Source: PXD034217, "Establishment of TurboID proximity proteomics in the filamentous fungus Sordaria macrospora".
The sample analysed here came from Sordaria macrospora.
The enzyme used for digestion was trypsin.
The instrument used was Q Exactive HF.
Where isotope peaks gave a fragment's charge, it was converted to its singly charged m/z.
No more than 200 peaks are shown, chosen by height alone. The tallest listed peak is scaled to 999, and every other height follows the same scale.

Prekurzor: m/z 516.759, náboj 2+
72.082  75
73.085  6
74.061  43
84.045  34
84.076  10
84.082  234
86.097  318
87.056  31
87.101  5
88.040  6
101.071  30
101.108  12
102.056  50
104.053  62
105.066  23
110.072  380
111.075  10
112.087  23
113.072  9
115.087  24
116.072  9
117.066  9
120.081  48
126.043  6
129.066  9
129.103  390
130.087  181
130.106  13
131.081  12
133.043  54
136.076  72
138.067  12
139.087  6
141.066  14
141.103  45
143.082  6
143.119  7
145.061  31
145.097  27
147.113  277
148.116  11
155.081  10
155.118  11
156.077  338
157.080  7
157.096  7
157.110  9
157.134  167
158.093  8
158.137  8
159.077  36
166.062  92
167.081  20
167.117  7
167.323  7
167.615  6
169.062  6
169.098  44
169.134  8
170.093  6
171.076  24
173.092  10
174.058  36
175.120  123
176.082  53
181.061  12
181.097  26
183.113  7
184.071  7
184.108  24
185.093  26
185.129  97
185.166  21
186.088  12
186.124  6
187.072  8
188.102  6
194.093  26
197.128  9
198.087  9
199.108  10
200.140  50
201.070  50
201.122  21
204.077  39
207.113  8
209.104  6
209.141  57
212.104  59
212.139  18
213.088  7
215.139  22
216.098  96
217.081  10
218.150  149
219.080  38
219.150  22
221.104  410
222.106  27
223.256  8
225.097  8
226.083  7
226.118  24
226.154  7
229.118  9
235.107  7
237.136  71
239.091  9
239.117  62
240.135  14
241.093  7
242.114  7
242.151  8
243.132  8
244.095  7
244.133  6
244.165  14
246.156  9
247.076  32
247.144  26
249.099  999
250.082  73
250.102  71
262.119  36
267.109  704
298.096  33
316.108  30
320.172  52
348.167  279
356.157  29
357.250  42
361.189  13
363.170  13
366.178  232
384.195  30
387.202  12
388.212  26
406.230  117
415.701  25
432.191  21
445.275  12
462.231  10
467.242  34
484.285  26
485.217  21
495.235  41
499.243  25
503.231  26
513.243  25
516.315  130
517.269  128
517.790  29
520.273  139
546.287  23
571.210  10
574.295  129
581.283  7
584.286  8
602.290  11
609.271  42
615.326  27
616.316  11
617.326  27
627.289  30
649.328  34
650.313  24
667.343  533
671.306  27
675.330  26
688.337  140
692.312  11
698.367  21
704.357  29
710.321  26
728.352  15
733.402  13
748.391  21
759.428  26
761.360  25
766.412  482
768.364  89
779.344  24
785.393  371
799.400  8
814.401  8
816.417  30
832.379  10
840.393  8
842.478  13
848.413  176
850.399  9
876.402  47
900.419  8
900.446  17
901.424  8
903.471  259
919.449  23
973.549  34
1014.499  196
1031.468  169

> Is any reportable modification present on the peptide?
Modifications to report: none.

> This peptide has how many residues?
It has 9 residues.

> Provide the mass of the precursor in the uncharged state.
First m/z − 1.00728, then × 2: 1031.503 Da.

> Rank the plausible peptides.
EHVFNTSAK (firm, 99%)

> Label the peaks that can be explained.
72.082 -> imm. V; 73.085 -> imm. V iso1; 74.061 -> imm. T; 84.045 -> imm. E-18; 84.082 -> imm. K-17; 87.056 -> imm. N; 101.108 -> imm. K; 102.056 -> a(1); 110.072 -> imm. H; 111.075 -> imm. H iso1; 120.081 -> imm. F; 129.103 -> y(1)-18; 130.087 -> y(1)-17; 130.106 -> y(1)-18 iso1; 131.081 -> int SA-28; 141.066 -> int SA-18; 147.113 -> y(1); 148.116 -> y(1) iso1; 159.077 -> int SA; 188.102 -> int NT-28; 198.087 -> int NT-18; 200.140 -> y(2)-18; 201.122 -> y(2)-17; 209.141 -> int HV-28; 216.098 -> int NT; 218.150 -> y(2); 219.150 -> int VF-28; 237.136 -> int HV; 239.117 -> a(2); 247.144 -> int VF; 249.099 -> b(2)-18; 250.102 -> b(2)-18 iso1; 262.119 -> int FN; 267.109 -> b(2); 348.167 -> b(3)-18; 356.157 -> b(6)-17^2+; 361.189 -> int VFN; 363.170 -> int FNT; 366.178 -> b(3); 406.230 -> y(4); 495.235 -> b(4)-18; 513.243 -> b(4); 520.273 -> y(5); 627.289 -> b(5); 649.328 -> y(6)-18; 650.313 -> y(6)-17; 667.343 -> y(6); 710.321 -> b(6)-18; 766.412 -> y(7); 903.471 -> y(8)

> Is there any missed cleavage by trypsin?
None were missed.

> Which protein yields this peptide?
Fe2OG dioxygenase domain-containing protein (SMACR_02180, A0A8S8ZYS7), residues 59 to 67.